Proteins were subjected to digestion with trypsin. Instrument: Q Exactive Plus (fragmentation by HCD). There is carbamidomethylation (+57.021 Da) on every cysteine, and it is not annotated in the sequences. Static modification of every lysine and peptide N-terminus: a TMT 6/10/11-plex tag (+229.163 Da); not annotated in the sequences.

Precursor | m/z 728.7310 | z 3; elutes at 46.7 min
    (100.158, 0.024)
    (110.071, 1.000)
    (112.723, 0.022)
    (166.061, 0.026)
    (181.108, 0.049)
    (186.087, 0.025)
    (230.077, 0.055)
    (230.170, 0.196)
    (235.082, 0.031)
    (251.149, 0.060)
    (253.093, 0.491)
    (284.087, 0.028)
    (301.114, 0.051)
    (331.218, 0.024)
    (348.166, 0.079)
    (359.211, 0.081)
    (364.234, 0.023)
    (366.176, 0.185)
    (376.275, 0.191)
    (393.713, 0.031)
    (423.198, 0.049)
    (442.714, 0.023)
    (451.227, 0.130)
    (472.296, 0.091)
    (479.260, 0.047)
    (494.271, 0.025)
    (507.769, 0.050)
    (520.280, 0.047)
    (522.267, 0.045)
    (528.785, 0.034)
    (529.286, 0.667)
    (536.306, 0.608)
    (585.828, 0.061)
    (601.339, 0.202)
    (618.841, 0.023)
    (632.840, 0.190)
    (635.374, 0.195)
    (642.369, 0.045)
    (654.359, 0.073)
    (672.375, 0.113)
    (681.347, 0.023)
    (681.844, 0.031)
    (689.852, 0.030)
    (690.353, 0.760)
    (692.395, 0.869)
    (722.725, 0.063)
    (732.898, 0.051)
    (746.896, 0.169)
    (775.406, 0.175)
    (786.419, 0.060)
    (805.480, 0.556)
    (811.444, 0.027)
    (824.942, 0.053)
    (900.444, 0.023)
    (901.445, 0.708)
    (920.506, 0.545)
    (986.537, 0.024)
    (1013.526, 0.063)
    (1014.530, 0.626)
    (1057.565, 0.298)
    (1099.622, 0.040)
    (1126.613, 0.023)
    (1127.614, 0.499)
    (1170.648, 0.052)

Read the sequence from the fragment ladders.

Precursor m/z 728.7310 at 3+ works out to 2183.171 Da neutral mass.

Starting from water plus a proton (19.018), the y series reads from the C-terminus:
y1 376.275: +357.257 = K(+229.16)
y2 536.306: +160.031 = C(+57.02)
y3 635.374: +99.068 = V
y4 692.395: +57.021 = G
y5 805.480: +113.085 = L/I
y6 920.506: +115.026 = D
y7 1057.565: +137.059 = H
y8 1170.648: +113.083 = L/I
Going from the last y ion to the whole peptide (MH+): 1013.53 = residues not identified by this step

Here is the b series, read from the N-terminus and starting from a proton (1.007):
b1 359.211: +358.204 = E with the terminal +229.16
b2 472.296: +113.085 = L/I
b3 601.339: +129.043 = E
b4 672.375: +71.036 = A
b5 786.419: +114.044 = N
b6 901.445: +115.026 = D
b7 1014.530: +113.085 = L/I
b8 1127.614: +113.084 = L/I

The matching peptide is EIEANDLIHDLGVCK; 2183.166 Da is its calculated mass. The mass differences alone cannot distinguish L from I.

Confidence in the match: 99%
Annotation: 110.07 immonium H; 692.40 y4; 690.35 b10^2; 901.45 b6; 529.29 y7^2; 1014.53 b7; 536.31 y2; 805.48 y5; 920.51 y6; 1127.61 b8; 253.09 internal HD; 1057.57 y7; 601.34 b3; 230.17 whole tag; 635.37 y3; 376.28 y1; 632.84 b9^2; 366.18 internal IHD; 775.41 b12^2; 746.90 b11^2; 672.38 b4; 472.30 b2; 359.21 b1; 654.36 b4-H2O; 722.73 precursor-H2O^3; 585.83 y8^2; 786.42 b5; 251.15 internal IH; 230.08 internal ND; 824.94 b13^2; 1170.65 y8; 301.11 internal AND; 423.20 internal HDLG; 520.28 y7-H2O^2; 479.26 internal DLIH; 642.37 y9^2; 1099.62 a8; 681.84 b10-NH3^2; 186.09 internal AN; 331.22 a1; 986.54 a7; 681.35 b10-H2O^2; 364.23 internal LIH